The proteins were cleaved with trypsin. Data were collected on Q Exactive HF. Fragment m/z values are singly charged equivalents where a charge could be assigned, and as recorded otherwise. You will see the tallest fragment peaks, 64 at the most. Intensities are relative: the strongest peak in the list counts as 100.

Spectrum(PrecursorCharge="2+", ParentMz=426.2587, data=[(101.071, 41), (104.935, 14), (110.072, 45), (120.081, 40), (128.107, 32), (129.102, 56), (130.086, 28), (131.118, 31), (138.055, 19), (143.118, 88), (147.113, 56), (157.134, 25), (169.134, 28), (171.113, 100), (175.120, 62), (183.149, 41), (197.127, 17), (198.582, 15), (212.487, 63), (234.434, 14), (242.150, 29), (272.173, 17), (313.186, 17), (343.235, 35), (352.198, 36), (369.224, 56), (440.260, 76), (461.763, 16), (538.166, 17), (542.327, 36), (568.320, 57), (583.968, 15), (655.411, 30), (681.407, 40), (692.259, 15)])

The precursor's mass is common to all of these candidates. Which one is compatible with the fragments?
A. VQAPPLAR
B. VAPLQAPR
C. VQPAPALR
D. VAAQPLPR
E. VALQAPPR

E, namely VALQAPPR. b and y ions that find a matching peak: 1 for A, 4 for B, 1 for C, 5 for D and 7 for E.

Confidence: confident, 99%
Fragment annotation:
| m/z | ion |
|---|---|
| 175.12 | y1 |
| 272.17 | y2 |
| 369.22 | y3 |
| 440.26 | y4 |
| 568.32 | y5 |
| 681.41 | y6 |
| 171.11 | b2 |
| 352.20 | y3-NH3 |
| 143.12 | a2 |
| 242.15 | int(LQ) |
| 313.19 | int(ALQ) |
| 101.07 | Q immonium |